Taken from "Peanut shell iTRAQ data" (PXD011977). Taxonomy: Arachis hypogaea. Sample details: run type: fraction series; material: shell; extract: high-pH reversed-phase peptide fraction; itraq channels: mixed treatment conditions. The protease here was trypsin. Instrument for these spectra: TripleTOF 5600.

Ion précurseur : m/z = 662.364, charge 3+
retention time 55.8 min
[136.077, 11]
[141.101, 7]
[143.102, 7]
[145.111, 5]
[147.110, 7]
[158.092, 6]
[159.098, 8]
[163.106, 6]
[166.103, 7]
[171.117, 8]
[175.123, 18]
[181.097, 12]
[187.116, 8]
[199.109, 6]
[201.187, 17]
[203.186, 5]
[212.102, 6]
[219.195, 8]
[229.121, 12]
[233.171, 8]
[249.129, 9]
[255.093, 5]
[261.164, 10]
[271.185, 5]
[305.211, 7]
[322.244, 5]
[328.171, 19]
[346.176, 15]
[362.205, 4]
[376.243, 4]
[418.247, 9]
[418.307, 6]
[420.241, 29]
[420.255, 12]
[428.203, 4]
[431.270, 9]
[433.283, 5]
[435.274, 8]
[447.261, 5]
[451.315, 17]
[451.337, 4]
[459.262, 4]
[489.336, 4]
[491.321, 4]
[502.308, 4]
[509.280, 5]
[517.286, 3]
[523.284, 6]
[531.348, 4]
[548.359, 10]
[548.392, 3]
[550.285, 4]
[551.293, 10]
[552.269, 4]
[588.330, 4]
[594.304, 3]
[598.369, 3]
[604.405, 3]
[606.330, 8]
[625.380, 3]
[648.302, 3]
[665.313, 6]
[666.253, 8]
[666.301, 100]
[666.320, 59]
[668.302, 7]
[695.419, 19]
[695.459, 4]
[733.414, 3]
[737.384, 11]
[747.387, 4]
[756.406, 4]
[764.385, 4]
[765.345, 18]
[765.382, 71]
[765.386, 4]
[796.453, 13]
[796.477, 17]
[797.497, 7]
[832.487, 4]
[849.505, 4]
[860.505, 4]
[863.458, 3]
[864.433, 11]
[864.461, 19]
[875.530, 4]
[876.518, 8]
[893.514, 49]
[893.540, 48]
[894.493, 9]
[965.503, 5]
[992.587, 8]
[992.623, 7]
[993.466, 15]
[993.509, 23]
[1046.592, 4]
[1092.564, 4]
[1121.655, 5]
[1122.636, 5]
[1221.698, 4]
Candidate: [+304.2054]-DMDVVEVPTFLFIR (0.99)
Modifications: an iTRAQ 8-plex tag on the N-terminus
Chemical formula: C85[13C]7H145N20[15N]O25S
Monoisotopic mass: 1984.0646 Da
Share of listed intensity explained: 39%
Backbone bonds with an ion: 10 of 13
Neutral mass: 1984.070 Da
Identified fragments:
b3	666.301
b4	765.382
y7	893.514
b1	420.241
y5	695.419
y6	796.477
int(PTF)	346.176
a4	737.384
b5	864.433
y4	548.359
y3-NH3	418.247
int(PTFLF)	606.330
y8	992.587
y3	435.274
whole tag	305.211
a2	523.284
y1-NH3	158.092
y9	1121.655
y7++	447.261
int(TFLF)	509.280
b7	1092.564
y7-H2O	875.530
int(PTFL)	459.262
b3-H2O	648.302